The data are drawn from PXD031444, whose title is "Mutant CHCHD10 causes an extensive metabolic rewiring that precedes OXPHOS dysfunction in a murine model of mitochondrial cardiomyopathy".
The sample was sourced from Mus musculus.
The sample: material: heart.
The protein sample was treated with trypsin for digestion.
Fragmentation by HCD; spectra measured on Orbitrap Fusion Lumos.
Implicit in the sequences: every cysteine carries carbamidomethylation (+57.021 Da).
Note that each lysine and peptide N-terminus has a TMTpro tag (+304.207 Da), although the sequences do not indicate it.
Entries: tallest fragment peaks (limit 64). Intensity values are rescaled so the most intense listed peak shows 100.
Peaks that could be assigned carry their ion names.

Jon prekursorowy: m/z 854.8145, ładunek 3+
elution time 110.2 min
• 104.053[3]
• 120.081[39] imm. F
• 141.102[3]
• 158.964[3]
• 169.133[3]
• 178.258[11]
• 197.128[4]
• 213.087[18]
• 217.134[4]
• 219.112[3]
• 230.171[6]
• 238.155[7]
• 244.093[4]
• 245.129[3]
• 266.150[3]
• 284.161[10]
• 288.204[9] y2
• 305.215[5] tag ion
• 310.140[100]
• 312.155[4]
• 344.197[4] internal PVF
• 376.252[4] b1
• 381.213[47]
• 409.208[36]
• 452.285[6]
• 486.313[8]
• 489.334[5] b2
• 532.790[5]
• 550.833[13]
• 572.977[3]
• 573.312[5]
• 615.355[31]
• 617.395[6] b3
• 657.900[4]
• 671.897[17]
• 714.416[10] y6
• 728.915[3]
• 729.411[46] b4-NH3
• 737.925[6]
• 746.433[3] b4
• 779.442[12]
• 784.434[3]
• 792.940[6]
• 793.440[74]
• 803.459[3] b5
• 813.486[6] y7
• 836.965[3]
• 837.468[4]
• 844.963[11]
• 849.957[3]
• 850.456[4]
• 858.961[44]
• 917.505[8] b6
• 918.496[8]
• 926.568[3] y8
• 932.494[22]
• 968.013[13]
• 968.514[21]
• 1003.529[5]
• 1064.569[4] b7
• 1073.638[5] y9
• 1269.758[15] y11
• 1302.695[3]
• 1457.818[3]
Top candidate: ALQEGNFQTPVFIVPLTDLR (0.99)
Mods: only the fixed ones
Theoretical neutral mass: 2561.4178 Da
Error: +1.5 ppm
Intensity explained: 22%
Backbone bonds with an ion: 13 of 19
From protein: Apolipoprotein B-100 (Apob, E9Q414)
Location: 2600-2619
Species: Mus musculus
Neutral mass: 2561.422 Da